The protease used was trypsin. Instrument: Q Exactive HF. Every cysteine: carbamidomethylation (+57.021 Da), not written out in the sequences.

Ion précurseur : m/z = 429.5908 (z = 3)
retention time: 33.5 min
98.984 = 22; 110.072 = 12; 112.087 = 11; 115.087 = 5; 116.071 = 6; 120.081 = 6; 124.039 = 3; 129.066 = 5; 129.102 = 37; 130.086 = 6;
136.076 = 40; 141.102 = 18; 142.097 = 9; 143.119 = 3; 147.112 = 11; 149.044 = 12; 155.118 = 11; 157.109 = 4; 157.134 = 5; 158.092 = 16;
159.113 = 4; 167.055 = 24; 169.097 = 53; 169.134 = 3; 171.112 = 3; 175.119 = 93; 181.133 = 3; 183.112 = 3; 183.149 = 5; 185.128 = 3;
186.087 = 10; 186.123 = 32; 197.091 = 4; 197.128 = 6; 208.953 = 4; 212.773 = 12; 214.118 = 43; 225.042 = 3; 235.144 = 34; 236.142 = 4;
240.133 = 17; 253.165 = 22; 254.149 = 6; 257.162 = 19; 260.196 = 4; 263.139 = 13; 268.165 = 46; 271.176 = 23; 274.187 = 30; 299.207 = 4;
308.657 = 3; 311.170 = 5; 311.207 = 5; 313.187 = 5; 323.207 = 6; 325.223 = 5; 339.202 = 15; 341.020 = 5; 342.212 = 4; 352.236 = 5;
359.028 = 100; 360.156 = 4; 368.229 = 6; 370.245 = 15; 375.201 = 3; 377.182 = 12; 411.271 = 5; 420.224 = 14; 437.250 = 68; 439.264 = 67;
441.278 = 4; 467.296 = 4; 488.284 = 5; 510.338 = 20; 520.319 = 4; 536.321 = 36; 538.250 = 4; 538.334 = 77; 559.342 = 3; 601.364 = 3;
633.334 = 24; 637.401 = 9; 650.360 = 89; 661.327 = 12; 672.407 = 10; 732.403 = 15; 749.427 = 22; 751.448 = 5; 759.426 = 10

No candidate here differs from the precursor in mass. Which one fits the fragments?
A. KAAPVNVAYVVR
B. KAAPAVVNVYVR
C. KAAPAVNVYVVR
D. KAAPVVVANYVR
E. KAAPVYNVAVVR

Option B: KAAPAVVNVYVR. Ion types: b and y; matched: 7 for A, 12 for B, 9 for C, 6 for D and 5 for E.

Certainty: 99%
Annotation: immonium R-NH3 = 112.087, immonium Y = 136.076, int. AP-CO = 141.102, int. AV-CO = 143.119, y1-H2O = 157.109, y1-NH3 = 158.092, int. AP = 169.097, int. AV = 171.112, y1 = 175.119, b2-NH3 = 183.112, int. VN-CO = 186.123, int. VN = 214.118, int. VY-CO = 235.144, int. AAP = 240.133, b3-H2O = 253.165, b3-NH3 = 254.149, y2-NH3 = 257.162, int. VY = 263.139, int. PAV = 268.165, b3 = 271.176, y2 = 274.187, int. AAPA = 311.170, int. VVN = 313.187, int. APAV = 339.202, b4 = 368.229, int. NVY = 377.182, a5 = 411.271, y3-NH3 = 420.224, y3 = 437.250, b5 = 439.264, a6 = 510.338, b6-H2O = 520.319, y4 = 536.321, b6 = 538.334, y5-NH3 = 633.334, b7 = 637.401, y5 = 650.360, y6-NH3 = 732.403, y6 = 749.427, b8 = 751.448